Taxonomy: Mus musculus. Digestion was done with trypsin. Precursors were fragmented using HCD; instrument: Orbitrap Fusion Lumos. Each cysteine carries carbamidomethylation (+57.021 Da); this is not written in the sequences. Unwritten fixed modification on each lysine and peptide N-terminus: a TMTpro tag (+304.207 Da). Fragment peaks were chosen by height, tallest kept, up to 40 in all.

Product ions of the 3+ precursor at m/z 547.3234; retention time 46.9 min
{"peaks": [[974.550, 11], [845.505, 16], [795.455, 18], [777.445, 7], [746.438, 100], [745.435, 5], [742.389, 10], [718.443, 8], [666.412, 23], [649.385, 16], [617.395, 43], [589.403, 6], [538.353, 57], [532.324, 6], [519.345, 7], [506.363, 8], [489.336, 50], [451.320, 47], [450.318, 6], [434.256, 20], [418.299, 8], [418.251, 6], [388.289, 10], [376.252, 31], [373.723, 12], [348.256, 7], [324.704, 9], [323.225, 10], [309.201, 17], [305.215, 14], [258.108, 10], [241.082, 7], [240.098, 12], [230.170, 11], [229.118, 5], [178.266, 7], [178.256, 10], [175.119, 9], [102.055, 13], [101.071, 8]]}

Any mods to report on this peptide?
Modifications to report: none.

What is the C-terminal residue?
Lysine, written K.

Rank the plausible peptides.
{"ALQEVEQSK": "near certain"}

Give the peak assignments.
746.438 (b4), 538.353 (y2), 489.336 (b2), 451.320 (y1), 617.395 (b3), 376.252 (b1), 666.412 (y3), 795.455 (y4), 649.385 (y3-NH3), 845.505 (b5), 305.215 (tag ion), 102.055 (E immonium), 240.098 (int(QE-H2O)), 974.550 (b6), 258.108 (int(QE)), 324.704 (y3-H2O^2), 101.071 (Q immonium), 718.443 (a4), 348.256 (a1), 777.445 (y4-H2O), 589.403 (a3), 229.118 (int(EV))

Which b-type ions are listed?
b1, b2, b3, b4, b5 and b6.

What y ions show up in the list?
y1, y2, y3 and y4.